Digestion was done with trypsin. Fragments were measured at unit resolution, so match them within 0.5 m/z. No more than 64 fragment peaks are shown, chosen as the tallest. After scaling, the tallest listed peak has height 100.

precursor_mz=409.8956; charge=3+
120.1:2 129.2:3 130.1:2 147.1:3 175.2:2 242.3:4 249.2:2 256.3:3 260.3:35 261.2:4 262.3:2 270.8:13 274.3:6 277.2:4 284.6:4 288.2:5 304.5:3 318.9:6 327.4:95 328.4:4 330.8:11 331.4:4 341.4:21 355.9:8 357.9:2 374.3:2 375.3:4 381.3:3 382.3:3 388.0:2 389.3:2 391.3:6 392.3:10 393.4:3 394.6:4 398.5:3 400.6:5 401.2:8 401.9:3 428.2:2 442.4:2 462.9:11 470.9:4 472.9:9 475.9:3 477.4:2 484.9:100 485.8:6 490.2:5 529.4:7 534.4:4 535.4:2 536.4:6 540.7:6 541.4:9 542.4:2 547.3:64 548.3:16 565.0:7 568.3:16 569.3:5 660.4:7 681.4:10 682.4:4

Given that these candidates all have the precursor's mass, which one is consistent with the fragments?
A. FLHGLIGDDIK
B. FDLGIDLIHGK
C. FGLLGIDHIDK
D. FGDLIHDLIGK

Choose A, FLHGLIGDDIK. How many b and y ions match? 16 for A, 7 for B, 6 for C and 6 for D.

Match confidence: 0.99
Fragment annotation: 147.1 -> y1, 260.3 -> y2, 330.8 -> y6++, 341.4 -> b6++, 375.3 -> y3, 484.9 -> b9++, 547.3 -> y5, 548.3 -> y5 isotope, 568.3 -> b5, 569.3 -> b5 isotope, 660.4 -> y6, 681.4 -> b6, 682.4 -> b6 isotope